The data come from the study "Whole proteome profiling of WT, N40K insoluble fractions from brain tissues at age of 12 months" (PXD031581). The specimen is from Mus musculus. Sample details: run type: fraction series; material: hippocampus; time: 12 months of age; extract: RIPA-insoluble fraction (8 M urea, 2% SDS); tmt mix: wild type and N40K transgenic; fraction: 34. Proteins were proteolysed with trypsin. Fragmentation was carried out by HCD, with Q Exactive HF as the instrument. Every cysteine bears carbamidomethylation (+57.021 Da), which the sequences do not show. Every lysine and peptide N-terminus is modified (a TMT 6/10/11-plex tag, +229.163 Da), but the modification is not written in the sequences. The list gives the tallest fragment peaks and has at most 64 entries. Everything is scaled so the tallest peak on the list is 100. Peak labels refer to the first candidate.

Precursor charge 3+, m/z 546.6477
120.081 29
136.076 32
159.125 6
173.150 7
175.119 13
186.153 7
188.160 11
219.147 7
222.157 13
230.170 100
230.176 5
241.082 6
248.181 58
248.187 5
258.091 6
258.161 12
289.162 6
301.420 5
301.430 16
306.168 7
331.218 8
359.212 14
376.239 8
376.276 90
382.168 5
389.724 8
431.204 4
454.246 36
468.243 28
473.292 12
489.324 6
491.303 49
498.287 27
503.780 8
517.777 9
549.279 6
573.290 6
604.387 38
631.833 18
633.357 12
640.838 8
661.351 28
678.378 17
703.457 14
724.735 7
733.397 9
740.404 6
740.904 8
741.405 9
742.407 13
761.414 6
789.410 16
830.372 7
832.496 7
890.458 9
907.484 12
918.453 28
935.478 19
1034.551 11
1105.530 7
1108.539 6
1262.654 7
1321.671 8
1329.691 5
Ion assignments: y1 376.276, y2 491.303, y3 604.387, y4 703.457, y5 832.496, b1 359.212, b2^2 258.161, b3 678.378, b5 935.478, b5^2 468.243, b6 1034.551, b6^2 517.777, b8 1262.654, b8^2 631.833, y2-H2O 473.292, b2-NH3 498.287, b3-NH3 661.351, b4-NH3 789.410, b5-NH3 918.453, a1 331.218, a5 907.484, immonium Y 136.076, whole tag 230.170
Likeliest peptide: ERYQEVLDK
Match confidence: firm, 99%
Theoretical neutral mass: 1636.9190 Da | Error: +1.4 ppm | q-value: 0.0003 | From protein: RING finger protein 214 (Rnf214, Q8BFU3) | Position in protein: 238-246 | Protein's organism: Mus musculus | Precursor neutral mass: 1636.921 Da | Order not shown by the fragments: none